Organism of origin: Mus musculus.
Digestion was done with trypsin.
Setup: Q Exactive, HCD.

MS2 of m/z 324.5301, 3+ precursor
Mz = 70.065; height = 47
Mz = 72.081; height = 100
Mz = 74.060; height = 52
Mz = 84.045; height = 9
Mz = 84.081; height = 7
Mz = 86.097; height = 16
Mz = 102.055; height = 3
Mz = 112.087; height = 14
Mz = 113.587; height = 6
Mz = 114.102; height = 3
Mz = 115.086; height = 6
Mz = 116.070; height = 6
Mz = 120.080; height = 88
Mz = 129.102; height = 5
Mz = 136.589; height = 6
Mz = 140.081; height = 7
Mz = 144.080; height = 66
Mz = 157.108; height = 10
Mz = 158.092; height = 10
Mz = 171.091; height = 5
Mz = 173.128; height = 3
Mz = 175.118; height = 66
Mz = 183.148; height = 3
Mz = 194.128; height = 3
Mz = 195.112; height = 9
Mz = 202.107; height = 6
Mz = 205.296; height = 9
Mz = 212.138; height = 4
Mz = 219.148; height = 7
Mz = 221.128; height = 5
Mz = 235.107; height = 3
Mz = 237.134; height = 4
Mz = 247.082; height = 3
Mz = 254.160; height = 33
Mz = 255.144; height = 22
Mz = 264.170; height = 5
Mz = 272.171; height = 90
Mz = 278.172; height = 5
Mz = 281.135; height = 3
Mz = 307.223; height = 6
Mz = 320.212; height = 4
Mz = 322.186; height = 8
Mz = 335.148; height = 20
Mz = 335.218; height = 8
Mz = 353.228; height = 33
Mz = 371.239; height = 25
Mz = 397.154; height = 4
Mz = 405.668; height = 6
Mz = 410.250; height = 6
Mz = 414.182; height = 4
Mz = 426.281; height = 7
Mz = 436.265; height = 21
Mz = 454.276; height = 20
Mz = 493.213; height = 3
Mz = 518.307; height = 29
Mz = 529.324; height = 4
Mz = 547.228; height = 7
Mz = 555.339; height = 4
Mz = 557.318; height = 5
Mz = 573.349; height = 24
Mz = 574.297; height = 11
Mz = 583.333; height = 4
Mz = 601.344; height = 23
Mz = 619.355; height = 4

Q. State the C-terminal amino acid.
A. Arginine (R).

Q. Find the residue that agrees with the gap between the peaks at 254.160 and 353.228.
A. Measured gap 99.068 versus residue mass 99.068: a match to valine (V).

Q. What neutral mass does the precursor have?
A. Evaluating 3 × (m/z − 1.00728) gives 970.568 Da.

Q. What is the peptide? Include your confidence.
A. RPVTFVPR
Estimated confidence: 0.99

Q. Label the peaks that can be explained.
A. {"P immonium": 70.065, "V immonium": 72.081, "T immonium": 74.060, "R-NH3 immonium": 112.087, "F immonium": 120.080, "y2++": 136.589, "y1-H2O": 157.108, "y1-NH3": 158.092, "y1": 175.118, "b2-NH3": 237.134, "b2": 254.160, "y2-NH3": 255.144, "y2": 272.171, "b3-H2O": 335.218, "b3": 353.228, "y3": 371.239, "a4": 426.281, "b4-H2O": 436.265, "b4": 454.276, "y4": 518.307, "a5": 573.349, "b5-H2O": 583.333, "b5": 601.344, "y5": 619.355}

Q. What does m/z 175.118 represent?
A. Identity of m/z 175.118: y1 - the last residue (R), charge 1+.

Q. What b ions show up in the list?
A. b2, b3, b4 and b5.

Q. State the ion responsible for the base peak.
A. The signal at m/z 72.081 corresponds to V immonium, namely the immonium ion of valine.

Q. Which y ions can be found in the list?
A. y1, y2, y3, y4 and y5.